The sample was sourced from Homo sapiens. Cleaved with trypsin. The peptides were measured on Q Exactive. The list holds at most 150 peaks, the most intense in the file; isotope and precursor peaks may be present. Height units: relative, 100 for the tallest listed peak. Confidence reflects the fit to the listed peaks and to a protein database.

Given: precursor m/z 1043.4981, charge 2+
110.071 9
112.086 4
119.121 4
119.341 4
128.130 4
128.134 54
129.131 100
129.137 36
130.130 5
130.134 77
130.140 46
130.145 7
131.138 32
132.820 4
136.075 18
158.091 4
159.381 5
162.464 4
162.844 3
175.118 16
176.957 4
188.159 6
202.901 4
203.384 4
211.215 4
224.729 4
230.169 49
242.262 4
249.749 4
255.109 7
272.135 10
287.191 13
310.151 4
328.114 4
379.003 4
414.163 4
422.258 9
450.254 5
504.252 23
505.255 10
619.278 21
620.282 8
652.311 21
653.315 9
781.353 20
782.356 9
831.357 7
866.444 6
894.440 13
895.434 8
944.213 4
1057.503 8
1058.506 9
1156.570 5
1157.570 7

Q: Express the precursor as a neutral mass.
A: Neutral mass = 2 × (m/z − 1.00728) = 2084.982 Da.

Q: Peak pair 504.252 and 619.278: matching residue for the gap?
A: Between the peaks lies a gap of 115.026, matching aspartate (D), for which the residue mass is 115.027.

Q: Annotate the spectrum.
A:
175.118: y1 +R
504.252: y4 +SQN
619.278: y5 +D
831.357: y7 +PD
287.191: b1 +[TMT6plex]-G
450.254: b2 +Y
652.311: b4 +SD
781.353: b5 +E
894.440: b6 +I
1057.503: b7 +Y
1156.570: b8 +V
158.091: y1-NH3
272.135: y2-NH3
422.258: a2
866.444: a6
328.114: internal-PDD
112.086: immonium R-NH3
136.075: immonium Y
230.169: intact tag
128.130: tag reporter
128.134: tag reporter
129.131: tag reporter
129.137: tag reporter
130.130: tag reporter
130.134: tag reporter
130.140: tag reporter
130.145: tag reporter
131.138: tag reporter
505.255: y4 iso1
620.282: y5 iso1
653.315: b4 iso1
782.356: b5 iso1
1058.506: b7 iso1
1157.570: b8 iso1

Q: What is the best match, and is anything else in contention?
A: [TMT6plex]-GYSDEIYVVPDDSQNR (firm)

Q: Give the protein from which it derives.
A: Rho GTPase-activating protein 5 (ARHGAP5, Q13017), residues 1103 to 1118.

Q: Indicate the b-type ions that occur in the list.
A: b1, b2, b4, b5, b6, b7 and b8.

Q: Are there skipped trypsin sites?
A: Missed cleavages: none.